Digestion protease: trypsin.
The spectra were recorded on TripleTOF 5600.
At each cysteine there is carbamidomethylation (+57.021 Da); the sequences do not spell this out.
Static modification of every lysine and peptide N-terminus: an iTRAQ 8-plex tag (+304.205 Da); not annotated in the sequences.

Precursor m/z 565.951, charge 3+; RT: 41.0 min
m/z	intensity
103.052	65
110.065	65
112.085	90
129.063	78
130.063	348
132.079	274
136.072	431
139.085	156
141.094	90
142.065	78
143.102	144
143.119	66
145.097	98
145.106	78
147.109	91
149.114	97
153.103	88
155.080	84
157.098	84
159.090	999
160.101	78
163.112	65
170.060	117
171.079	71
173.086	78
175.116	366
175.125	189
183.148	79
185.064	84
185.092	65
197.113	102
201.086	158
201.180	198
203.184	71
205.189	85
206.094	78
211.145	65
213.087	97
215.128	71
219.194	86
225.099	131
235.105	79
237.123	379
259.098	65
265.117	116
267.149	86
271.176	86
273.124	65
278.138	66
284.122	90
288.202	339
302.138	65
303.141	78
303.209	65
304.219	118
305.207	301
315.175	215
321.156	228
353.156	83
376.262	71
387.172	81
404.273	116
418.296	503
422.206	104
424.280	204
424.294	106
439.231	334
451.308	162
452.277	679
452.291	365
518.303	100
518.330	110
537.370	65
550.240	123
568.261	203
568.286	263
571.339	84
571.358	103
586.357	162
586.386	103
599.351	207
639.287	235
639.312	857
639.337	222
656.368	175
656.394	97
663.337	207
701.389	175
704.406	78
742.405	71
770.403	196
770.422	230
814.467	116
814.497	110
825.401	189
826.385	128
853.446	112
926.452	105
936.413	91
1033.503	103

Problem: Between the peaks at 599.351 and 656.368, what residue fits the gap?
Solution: The residue matching the gap of 57.017 is glycine (G), residue mass 57.021.

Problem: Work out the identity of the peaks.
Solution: [(175.116, "y1 +R"), (439.231, "y3 +TY"), (568.261, "y4 +E"), (639.312, "y5 +A"), (825.401, "y6 +W"), (926.452, "y7 +T"), (452.277, "b1 +F"), (599.351, "b2 +F"), (656.368, "b3 +G"), (770.422, "b4 +N"), (321.156, "y2-NH3"), (422.206, "y3-NH3"), (853.446, "b5-H2O"), (424.280, "a1"), (571.358, "a2"), (284.122, "internal AET-H2O"), (302.138, "internal AET"), (159.090, "immonium W")]

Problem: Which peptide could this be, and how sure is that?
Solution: FFGNTWAETYR
P(correct): 0.99
Runners-up: none

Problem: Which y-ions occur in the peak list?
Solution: y1, y3, y4, y5, y6 and y7.

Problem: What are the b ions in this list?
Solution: b1, b2, b3 and b4.

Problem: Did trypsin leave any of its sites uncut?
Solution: Missed cleavages: none.

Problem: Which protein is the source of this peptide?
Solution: NADP-dependent oxidoreductase domain-containing protein (A0ABI7ZPU9), residues 225 to 235.